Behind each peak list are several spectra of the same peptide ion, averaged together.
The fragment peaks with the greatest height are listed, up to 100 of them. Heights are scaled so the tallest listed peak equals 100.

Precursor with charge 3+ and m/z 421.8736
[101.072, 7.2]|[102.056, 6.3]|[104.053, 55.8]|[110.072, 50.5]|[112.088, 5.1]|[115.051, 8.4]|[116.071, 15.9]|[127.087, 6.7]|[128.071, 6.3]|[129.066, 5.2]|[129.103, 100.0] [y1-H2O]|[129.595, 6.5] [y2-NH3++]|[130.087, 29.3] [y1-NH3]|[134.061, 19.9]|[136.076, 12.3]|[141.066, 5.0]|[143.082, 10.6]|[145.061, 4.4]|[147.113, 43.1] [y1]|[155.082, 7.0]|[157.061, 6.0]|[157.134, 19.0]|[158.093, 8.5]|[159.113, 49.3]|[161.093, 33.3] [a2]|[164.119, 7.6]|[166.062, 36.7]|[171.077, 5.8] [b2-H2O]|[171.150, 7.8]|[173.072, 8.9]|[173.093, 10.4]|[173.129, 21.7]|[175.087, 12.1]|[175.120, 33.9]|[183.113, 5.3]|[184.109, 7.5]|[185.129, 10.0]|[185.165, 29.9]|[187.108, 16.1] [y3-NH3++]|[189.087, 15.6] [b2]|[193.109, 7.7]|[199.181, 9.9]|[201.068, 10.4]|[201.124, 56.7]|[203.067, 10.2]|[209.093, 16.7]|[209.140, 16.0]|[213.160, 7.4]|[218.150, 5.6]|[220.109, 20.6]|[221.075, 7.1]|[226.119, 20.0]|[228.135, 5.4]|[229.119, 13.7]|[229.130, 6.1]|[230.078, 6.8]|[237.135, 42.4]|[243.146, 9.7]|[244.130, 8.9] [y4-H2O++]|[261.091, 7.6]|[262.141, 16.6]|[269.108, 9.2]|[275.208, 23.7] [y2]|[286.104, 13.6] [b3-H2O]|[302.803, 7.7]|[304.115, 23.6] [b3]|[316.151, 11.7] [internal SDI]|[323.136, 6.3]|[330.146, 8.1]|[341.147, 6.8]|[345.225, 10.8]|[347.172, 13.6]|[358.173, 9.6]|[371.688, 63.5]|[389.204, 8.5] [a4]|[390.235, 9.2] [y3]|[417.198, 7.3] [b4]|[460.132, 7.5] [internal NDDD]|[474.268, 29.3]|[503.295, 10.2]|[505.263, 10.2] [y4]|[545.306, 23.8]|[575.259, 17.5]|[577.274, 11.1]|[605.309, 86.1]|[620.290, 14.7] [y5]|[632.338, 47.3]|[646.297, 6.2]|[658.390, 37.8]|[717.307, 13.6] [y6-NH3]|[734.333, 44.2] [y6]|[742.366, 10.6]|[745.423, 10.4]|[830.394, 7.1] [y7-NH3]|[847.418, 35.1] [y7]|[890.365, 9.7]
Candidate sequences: {"TSDIINDDDKK": "near certain, 99%"}
Share of listed intensity explained: 28%

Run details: The material is from Escherichia coli. Fragmentation used: HCD.